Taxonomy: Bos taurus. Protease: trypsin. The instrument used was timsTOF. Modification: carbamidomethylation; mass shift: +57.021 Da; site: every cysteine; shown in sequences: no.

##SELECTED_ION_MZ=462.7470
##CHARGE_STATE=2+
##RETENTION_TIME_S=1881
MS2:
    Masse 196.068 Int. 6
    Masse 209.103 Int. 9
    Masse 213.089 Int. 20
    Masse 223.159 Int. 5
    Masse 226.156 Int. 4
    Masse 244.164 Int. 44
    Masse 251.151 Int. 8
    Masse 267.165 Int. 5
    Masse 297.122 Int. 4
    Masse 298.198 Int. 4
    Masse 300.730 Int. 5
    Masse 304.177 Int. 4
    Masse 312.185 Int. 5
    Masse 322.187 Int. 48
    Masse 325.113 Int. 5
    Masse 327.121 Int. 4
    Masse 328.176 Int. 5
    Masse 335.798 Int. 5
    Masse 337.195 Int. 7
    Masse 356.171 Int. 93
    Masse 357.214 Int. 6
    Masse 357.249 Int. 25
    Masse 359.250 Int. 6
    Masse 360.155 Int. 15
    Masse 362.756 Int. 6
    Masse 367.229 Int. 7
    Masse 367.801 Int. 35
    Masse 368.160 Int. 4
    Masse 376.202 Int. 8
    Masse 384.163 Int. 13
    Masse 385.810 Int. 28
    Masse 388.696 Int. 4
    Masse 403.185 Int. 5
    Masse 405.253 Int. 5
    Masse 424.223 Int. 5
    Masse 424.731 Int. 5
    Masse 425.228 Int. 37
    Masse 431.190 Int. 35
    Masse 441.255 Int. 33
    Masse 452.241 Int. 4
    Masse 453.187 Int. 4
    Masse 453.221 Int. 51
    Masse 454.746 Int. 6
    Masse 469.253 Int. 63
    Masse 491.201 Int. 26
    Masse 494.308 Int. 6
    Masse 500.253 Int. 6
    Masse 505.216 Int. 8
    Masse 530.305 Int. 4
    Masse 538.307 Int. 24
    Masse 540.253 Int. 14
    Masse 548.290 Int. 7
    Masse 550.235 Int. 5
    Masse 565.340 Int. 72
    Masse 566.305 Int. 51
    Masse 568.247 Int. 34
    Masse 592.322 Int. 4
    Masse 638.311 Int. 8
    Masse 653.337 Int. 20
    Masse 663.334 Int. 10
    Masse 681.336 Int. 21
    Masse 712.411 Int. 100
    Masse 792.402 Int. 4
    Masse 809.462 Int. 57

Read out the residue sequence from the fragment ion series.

Taking the precursor at m/z 462.7470 with its charge of 2+, we get a neutral mass of 923.479 Da.

y series, reading in from the C-terminus, initial value water plus a proton (19.018):
y2 244.164: +225.146 = a gap that could be K + P
y3 357.249: +113.085 = L/I
y4 494.308: +137.059 = H
y5 565.340: +71.032 = A
y6 712.411: +147.071 = F
y7 809.462: +97.051 = P
Final y -> MH+: 115.02 = D

The b ions, taken from the N-terminus, build up from a proton (1.007):
b2 213.089: +212.082 = a gap that could be D + P
b3 360.155: +147.066 = F
b4 431.190: +71.035 = A
b5 568.247: +137.057 = H
b6 681.336: +113.089 = L/I
How far from the last b ion to MH+ minus water? 225.14 = a gap that could be K + P

Sequence with mass gaps: DPFAHL<gap 225.146>. Mass does not tell L from I, so L stands for either.

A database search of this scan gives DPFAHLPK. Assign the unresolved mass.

225.146: PK, 225.148 by calculation
Total: 923.487 Da calculated, 923.479 Da from the precursor.

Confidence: very high, 99%
Marked peaks:
ion	m/z
y2 +PK	244.164
y3 +L	357.249
y4 +H	494.308
y5 +A	565.340
y6 +F	712.411
y7 +P	809.462
b2 +DP	213.089
b3 +F	360.155
b4 +A	431.190
b5 +H	568.247
b6 +L	681.336
y2-18	226.156
b5-18	550.235
b6-18	663.334
a5	540.253
a6	653.337
int. AHL	322.187
int. FAH	356.171
int. PFAH	453.221
int. FAHL	469.253
int. PFAHL	566.305